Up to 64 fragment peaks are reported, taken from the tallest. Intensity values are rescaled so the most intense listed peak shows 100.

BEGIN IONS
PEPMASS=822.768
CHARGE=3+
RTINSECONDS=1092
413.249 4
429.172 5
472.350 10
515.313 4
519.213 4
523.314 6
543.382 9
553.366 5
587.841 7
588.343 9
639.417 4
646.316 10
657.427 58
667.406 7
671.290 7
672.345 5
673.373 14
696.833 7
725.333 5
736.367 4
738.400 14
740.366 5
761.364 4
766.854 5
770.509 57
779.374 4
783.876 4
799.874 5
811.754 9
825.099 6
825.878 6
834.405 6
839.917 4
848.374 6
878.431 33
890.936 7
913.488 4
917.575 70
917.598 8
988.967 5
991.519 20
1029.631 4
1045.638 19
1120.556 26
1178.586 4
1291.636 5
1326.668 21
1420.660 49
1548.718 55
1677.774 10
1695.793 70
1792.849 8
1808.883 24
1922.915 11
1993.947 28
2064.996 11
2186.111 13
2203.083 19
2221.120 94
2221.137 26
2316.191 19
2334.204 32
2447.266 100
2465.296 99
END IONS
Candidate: VLVDM(ox)DGVLADFEAGLLRGFRR selected as M+1 - very low
Observed mass: 2465.282 Da (M+1 peak)
Fragment matches:
y10++	587.841
y10++ 13C	588.343
y7	917.575
y9	1045.638
b13	1420.660
b15	1548.718
parent	2465.296

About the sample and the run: The sample was prepared from Homo sapiens. Proteolytic enzyme: trypsin. Acquisition: CID on timsTOF Pro.